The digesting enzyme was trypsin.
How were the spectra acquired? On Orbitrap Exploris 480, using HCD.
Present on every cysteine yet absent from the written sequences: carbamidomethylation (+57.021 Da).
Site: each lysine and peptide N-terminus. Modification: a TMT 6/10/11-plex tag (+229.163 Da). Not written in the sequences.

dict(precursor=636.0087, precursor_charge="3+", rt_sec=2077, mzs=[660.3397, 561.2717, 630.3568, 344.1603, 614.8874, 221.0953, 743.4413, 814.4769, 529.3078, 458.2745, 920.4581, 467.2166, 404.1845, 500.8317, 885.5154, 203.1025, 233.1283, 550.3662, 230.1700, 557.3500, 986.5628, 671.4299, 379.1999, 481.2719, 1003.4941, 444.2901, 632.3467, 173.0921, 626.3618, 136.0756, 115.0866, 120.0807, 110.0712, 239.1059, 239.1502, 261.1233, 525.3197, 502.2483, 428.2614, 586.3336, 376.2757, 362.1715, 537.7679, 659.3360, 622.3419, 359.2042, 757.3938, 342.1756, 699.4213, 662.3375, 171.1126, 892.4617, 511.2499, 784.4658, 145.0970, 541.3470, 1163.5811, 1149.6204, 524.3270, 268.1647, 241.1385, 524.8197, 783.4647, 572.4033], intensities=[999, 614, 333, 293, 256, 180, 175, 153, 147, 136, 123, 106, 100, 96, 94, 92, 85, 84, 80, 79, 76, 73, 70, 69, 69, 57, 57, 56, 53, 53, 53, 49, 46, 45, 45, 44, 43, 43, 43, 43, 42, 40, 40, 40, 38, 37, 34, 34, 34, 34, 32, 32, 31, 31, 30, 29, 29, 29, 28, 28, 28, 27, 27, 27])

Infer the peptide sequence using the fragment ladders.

At charge 3+, a precursor m/z of 636.0087 gives a neutral mass of 1905.004 Da.

Starting from water plus a proton (19.018), the y series reads from the C-terminus:
y2 203.1025: +184.0847 = a mass that would fit P + S
y3 359.2042: +156.1017 = R
y4 458.2745: +99.0703 = V
y5 529.3078: +71.0333 = A
y6 630.3568: +101.0490 = T
y7 743.4413: +113.0845 = L/I
y8 814.4769: +71.0356 = A
y9 885.5154: +71.0385 = A
y10 986.5628: +101.0474 = T
y11 1149.6204: +163.0576 = Y
Step from the last y ion to MH+: 756.39 = a gap of unknown composition

In the b series, reading runs from the N-terminus and begins at a proton (1.007):
b? 561.2717: +560.2644 = a gap of unknown composition
b? 660.3397: +99.0680 = V
b? 757.3938: +97.0541 = P
b? 920.4581: +163.0643 = Y
b? 1163.5811: +243.1230 = a mass that would fit R + S

Putting the steps together: [560.2644 Da]VPYTAALTAVR[184.0847 Da]. This is not a full sequence. L is written for L/I.

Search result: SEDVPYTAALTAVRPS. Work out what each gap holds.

The gap of 560.2644 is (tmt)-SED, calculated 560.264.
The gap of 184.0847 is PS, calculated 184.085.
Its calculated mass is 1905.005 Da, and the precursor gives 1905.004.

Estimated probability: 99%
Explained peaks: 203.1025 (y2), 359.2042 (y3), 458.2745 (y4), 529.3078 (y5), 630.3568 (y6), 743.4413 (y7), 814.4769 (y8), 885.5154 (y9), 986.5628 (y10), 1149.6204 (y11), 561.2717 (b3), 660.3397 (b4), 757.3938 (b5), 920.4581 (b6), 1163.5811 (b9), 342.1756 (y3-NH3), 1003.4941 (b7-H2O), 632.3467 (a4), 892.4617 (a6), 145.0970 (int TA-CO), 171.1126 (int AV), 173.0921 (int TA), 233.1283 (int PY-CO), 261.1233 (int PY), 344.1603 (int PYT-H2O), 362.1715 (int PYT), 428.2614 (int TAVR), 136.0756 (Imm-Y), 230.1700 (tag ion)